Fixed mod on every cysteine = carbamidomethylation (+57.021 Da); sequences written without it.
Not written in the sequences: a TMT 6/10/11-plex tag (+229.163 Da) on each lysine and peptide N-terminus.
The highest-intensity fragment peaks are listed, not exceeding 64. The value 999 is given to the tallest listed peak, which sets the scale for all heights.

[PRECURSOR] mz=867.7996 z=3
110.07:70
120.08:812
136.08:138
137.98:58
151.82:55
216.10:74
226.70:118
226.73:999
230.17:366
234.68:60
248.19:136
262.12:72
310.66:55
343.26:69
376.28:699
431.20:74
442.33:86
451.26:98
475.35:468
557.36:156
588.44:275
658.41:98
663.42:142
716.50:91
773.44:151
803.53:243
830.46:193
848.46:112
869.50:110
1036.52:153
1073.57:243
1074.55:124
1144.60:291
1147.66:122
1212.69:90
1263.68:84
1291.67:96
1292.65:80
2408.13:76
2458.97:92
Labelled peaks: 120.08 (Imm-F); 216.10 (internal SQ); 230.17 (cleaved tag); 262.12 (internal GGF); 343.26 (b1); 376.28 (y1); 442.33 (b2); 475.35 (y2); 557.36 (b3); 588.44 (y3); 658.41 (b4); 716.50 (y4); 773.44 (b5); 803.53 (y5); 830.46 (b6); 1073.57 (b9); 1144.60 (b10); 1263.68 (a11); 1291.67 (b11)
Candidates: {"LVDTN(deam)GAGDAFVGGFM(ox)SQLVK": "99%"}
Chemical formula: C110[13C]8H187N25[15N]2O36S
Monoisotopic mass: 2600.3562 Da
Bond coverage: 14 of 20
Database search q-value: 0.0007
Precursor neutral mass: 2600.377 Da
Order not shown by the fragments: A7-D9, V12-M16

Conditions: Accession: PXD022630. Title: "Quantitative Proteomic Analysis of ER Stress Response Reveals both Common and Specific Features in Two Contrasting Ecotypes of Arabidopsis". Organism of origin: Arabidopsis thaliana. Sample details: material: whole seedlings. The protease here was trypsin. The peptide ions were fragmented by HCD; the mass spectrometer was Q Exactive.